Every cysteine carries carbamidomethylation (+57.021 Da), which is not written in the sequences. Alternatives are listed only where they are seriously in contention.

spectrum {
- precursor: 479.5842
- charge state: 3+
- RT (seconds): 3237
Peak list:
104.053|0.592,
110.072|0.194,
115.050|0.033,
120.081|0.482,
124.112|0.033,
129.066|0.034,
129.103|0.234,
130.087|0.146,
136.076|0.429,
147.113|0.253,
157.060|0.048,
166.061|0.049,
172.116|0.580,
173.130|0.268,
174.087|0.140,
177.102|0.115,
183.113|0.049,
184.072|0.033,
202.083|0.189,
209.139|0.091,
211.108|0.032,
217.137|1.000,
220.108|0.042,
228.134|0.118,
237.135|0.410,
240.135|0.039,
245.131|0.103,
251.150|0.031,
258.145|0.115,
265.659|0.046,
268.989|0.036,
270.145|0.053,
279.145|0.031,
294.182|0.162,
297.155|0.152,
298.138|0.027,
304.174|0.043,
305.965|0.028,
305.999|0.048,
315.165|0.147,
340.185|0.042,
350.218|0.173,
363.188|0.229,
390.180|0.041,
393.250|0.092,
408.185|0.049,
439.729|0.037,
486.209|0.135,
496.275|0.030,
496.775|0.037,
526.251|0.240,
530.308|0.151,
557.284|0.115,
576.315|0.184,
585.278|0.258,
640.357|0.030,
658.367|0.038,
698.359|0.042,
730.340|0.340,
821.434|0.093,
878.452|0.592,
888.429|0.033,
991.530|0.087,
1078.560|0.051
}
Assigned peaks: y1 +K at 147.113 | y2 +F at 294.182 | y3 +V at 393.250 | y4 +H at 530.308 | y4++ at 265.659 | y5 +Q at 658.367 | y6 +Y at 821.434 | y7 +G at 878.452 | y7++ at 439.729 | y8 +I at 991.530 | y8++ at 496.275 | y9 +S at 1078.560 | b2 +ML at 245.131 | y1-H2O at 129.103 | y1-NH3 at 130.087 | a2 at 217.137 | internal NS-CO at 174.087 | internal NS-H2O at 184.072 | internal NS at 202.083 | internal HV-CO at 209.139 | internal LN at 228.134 | internal HV at 237.135 | internal SIG-H2O at 240.135 | internal SIG at 258.145 | internal LNS-H2O at 297.155 | internal LNS at 315.165 | internal GYQH at 486.209 | M immonium at 104.053 | H immonium at 110.072 | F immonium at 120.081 | Y immonium at 136.076 | y8++ M+1 at 496.775
Assignment: MLNSIGYQHVFK
Confidence in the match: 99%
Mods: none
Molecular formula: C66H101N17O17S
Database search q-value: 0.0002

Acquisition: Organism of origin: Clostridioides difficile 630. The sample: strain: 630; material: spores; extract: total spore proteins, urea 8 M. The digestion used trypsin. Measured on Q Exactive HF (HCD).